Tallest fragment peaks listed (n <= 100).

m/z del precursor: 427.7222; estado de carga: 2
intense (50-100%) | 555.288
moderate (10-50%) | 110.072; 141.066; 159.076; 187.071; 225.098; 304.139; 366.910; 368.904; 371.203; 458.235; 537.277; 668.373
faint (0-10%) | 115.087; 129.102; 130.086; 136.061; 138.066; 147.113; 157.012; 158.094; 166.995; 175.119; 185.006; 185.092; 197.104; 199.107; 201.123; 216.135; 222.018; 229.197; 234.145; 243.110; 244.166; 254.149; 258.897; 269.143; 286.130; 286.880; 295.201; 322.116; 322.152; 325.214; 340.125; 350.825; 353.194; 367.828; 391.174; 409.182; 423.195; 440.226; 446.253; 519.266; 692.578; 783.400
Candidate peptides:
1. ADLPSHSK: 99%
Modified residues: none
Elemental formula: C36H59N11O13
Precursor error: +0.5 ppm
Share of listed intensity explained: 71%
Cleavages seen: 7 of 7
Measured neutral mass: 853.430 Da
Order not shown by the fragments: none
Fragment matches:
m/z 110.072: Imm-H
m/z 129.102: y(1)-H2O
m/z 130.086: y(1)-NH3
m/z 147.113: y(1)
m/z 159.076: a(2)
m/z 185.092: int. PS
m/z 187.071: b(2)
m/z 197.104: int. SH-CO
m/z 216.135: y(2)-H2O
m/z 225.098: int. SH
m/z 234.145: y(2)
m/z 269.143: y(5)-H2O++
m/z 304.139: int. PSH-H2O
m/z 322.152: int. PSH
m/z 353.194: y(3)-H2O
m/z 371.203: y(3)
m/z 409.182: int. PSHS
m/z 440.226: y(4)-H2O
m/z 458.235: y(4)
m/z 537.277: y(5)-H2O
m/z 555.288: y(5)
m/z 668.373: y(6)
m/z 783.400: y(7)

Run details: Species in the dataset: Spodoptera frugiperda and Trichoplusia ni. Conditions of this sample: strain: Sf21; material: cells; extract: tryptic peptides, high pH reversed-phase prefractionated; method: MaxQuant Andromeda peak list, HCD FTMS. Protease used: trypsin. Fragment m/z values are singly charged equivalents where a charge could be assigned, and as recorded otherwise.